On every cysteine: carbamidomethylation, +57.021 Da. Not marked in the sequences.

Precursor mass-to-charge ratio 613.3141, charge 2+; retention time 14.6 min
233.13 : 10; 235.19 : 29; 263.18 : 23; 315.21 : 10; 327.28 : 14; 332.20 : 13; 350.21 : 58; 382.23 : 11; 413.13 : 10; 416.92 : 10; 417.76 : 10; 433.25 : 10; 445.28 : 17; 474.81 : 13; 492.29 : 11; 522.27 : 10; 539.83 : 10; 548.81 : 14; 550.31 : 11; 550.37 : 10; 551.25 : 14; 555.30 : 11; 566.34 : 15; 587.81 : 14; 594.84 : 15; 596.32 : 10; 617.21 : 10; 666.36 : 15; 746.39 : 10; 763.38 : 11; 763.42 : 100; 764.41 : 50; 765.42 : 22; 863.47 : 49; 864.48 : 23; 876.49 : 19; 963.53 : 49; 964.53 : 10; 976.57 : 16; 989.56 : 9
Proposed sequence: VYSIPSEQFR
Conf.: 0.90
Monoisotopic mass: 1224.6139 Da
Mass error: -0.2 ppm
Bond coverage: 4 of 9
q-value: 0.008
From protein: Putative oligopeptide transporter YGL114W (YGL114W, P53134)
Location: 588-597
Protein's organism: Saccharomyces cerevisiae
Observed mass: 1224.614 Da
Stretches of unproven order: V1-Y2, S6-R10
Labelled peaks:
* 666.36 = y5
* 763.42 = y6
* 382.23 = y6(2+)
* 876.49 = y7
* 963.53 = y8
* 263.18 = b2
* 350.21 = b3
* 433.25 = y3-17
* 746.39 = y6-17
* 332.20 = b3-18
* 445.28 = b4-18
* 235.19 = a2
* 764.41 = y6 13C
* 964.53 = y8 13C

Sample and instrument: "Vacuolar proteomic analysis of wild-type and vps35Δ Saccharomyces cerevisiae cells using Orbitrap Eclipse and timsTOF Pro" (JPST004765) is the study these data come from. Derived from Saccharomyces cerevisiae. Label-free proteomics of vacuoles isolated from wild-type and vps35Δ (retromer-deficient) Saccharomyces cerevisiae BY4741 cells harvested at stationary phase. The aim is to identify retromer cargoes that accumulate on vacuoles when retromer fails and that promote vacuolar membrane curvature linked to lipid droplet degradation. Sample conditions: strain: BY4741; material: isolated vacuoles; genotype: wild type; time: stationary phase. Proteins were cut into peptides with trypsin. Fragments were measured at unit resolution, so match them within 0.5 m/z.